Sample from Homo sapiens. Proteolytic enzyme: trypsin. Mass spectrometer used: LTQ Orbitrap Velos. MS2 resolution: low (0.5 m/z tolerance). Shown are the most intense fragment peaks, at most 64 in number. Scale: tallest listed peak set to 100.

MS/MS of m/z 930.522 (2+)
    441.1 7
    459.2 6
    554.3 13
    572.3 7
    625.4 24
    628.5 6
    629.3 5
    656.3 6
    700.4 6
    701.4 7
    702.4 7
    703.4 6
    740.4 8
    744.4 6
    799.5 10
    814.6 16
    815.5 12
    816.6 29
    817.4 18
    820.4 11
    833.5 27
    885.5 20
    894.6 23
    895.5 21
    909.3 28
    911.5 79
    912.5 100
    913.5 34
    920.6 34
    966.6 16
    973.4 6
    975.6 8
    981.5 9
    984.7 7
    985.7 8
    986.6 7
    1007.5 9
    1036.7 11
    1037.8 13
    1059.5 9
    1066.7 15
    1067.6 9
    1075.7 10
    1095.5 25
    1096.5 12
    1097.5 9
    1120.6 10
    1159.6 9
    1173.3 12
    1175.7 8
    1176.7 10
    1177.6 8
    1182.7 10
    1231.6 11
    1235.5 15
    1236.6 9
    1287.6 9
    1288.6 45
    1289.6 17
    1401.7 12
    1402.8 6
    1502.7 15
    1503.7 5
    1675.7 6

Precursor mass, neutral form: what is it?
1859.029 Da, found by subtracting 1.00728 from the m/z and multiplying the difference by 2.

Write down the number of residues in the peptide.
Its length is 16 residues.

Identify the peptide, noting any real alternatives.
GHYTIGK(+8.01)EIIDLVLDR(+10.01), 0.99

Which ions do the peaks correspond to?
625.4	y5
740.4	y6
966.6	y8
1095.5	y9
1231.6	y10
1288.6	y11
1401.7	y12
701.4	y12^2+
1502.7	y13
833.5	y14^2+
459.2	b4
572.3	b5
1007.5	b9
1120.6	b10
1235.5	b11
1675.7	b15
441.1	b4-H2O
554.3	b5-H2O
1096.5	y9 isotope
1236.6	b11 isotope
1289.6	y11 isotope
1402.8	y12 isotope
1503.7	y13 isotope

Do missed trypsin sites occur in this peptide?
Zero missed sites.

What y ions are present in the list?
y5, y6, y8, y9, y10, y11, y12, y13 and y14.